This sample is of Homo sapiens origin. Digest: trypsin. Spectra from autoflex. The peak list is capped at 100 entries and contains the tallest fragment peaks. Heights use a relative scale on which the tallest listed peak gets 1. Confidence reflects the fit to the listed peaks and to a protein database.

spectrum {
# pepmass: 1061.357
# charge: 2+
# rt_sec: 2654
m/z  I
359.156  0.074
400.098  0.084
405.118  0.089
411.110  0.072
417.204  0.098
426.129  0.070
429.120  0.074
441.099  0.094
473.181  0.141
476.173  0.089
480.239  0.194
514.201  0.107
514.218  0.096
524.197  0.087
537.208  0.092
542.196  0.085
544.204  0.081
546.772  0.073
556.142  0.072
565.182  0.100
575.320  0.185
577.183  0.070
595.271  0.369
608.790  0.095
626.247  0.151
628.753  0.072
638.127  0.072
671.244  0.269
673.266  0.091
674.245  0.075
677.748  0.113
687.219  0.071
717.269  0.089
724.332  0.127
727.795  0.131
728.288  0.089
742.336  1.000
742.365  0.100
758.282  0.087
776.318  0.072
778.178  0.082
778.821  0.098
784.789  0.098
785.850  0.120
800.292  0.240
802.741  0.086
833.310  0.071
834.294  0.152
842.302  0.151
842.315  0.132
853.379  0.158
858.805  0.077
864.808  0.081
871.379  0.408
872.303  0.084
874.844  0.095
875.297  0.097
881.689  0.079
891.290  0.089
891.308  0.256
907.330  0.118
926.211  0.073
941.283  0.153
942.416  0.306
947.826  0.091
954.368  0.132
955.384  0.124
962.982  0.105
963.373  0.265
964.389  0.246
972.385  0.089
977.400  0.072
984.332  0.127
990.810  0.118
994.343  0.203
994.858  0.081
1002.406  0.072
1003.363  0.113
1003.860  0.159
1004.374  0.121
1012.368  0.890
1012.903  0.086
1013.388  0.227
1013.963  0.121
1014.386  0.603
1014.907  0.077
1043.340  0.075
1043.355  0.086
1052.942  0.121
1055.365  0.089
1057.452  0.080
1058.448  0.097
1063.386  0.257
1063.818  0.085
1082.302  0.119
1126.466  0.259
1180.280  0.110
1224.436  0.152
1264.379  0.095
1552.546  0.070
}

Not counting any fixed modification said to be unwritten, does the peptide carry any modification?
Yes, report phosphorylation on S5 and phosphorylation on S8.

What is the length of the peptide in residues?
17 residues long.

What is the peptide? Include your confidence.
LEDDS[Phospho]EES[Phospho]DAEFDEGFK
Est. probability: 99%

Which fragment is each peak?
480.24 is y4 | 595.27 is y5 | 742.34 is y6 | 871.38 is y7 | 942.42 is y8 | 1057.45 is y9 | 1224.44 is y10 | 473.18 is b4 | 1180.28 is b9 | 724.33 is y6-H2O | 853.38 is y7-H2O | 1126.47 is y10-H3PO4 | 891.31 is y15-H3PO4++ | 542.20 is b5-H3PO4 | 671.24 is b6-H3PO4 | 800.29 is b7-H3PO4 | 1082.30 is b9-H3PO4 | 1012.37 is prec-H3PO4++ | 1058.45 is y9 13C

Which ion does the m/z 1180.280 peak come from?
Identity of m/z 1180.280: b9 - the first 9 residues (LEDDSEESD), charge 1+.

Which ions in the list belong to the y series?
y4, y5, y6, y7, y8, y9 and y10.

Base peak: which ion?
Ion: y6. m/z: 742.336. Corresponds to the last 6 residues (FDEGFK), charge 1+.